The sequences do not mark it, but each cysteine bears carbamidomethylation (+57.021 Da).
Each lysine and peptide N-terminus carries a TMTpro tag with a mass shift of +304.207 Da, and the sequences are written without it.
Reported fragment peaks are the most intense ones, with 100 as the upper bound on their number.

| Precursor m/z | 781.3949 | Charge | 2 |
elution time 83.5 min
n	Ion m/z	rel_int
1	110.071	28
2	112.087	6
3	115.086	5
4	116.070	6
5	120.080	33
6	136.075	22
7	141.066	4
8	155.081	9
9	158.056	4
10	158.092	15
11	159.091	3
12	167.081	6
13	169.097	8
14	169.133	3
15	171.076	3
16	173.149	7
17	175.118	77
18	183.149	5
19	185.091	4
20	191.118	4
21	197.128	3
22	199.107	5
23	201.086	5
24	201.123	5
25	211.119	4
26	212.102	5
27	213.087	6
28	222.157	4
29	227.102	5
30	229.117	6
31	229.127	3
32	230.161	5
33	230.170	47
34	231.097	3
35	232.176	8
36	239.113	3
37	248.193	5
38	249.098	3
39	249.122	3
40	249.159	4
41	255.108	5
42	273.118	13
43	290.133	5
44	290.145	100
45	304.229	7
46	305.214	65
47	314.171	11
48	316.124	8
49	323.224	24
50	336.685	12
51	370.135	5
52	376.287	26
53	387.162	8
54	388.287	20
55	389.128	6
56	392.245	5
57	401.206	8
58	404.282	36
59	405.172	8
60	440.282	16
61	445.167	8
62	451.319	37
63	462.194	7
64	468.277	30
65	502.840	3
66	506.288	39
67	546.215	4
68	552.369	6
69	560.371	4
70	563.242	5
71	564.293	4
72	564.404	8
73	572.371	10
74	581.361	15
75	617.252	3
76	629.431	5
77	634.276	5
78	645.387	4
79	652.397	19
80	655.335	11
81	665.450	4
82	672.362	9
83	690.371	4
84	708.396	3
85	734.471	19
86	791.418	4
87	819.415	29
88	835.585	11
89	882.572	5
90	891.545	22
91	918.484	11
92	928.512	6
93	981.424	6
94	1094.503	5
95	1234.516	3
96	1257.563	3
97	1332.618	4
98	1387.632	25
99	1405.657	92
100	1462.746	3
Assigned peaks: {"112.087": "imm(R-NH3)", "120.080": "imm(F)", "136.075": "imm(Y)", "158.092": "y1-NH3+", "175.118": "y1+", "273.118": "y2-NH3+", "290.145": "y2+", "305.214": "cleaved tag", "314.171": "int LAE", "387.162": "y3-H2O+", "389.128": "int TGN[+0.9840]D", "405.172": "y3+", "440.282": "a1+", "445.167": "y4-NH3+", "462.194": "y4+", "468.277": "b1+", "546.215": "y5-NH3+", "563.242": "y5+", "581.361": "b2+", "617.252": "y6-NH3+", "634.276": "y6+", "652.397": "b3+", "928.512": "b5+", "981.424": "y9+", "1094.503": "y10+"}
Call: YLAEFATGN[+0.9840]DR
Confidence in the match: near certain, 99%
Precursor mass error: +0.5 ppm; Share of listed intensity explained: 39%; Backbone bonds with an ion: 9 of 10; Protein match: 14-3-3 protein epsilon (Ywhae, P62259); Species: Mus musculus

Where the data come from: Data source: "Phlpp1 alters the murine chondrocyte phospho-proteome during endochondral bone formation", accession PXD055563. The analysed material came from Mus musculus. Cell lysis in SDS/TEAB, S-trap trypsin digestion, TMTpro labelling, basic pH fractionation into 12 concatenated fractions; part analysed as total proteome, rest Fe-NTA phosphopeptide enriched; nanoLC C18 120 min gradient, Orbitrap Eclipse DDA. The sample: material: chondrocytes; extract: total protein (unenriched); fraction: 11. The peptides result from digestion with trypsin.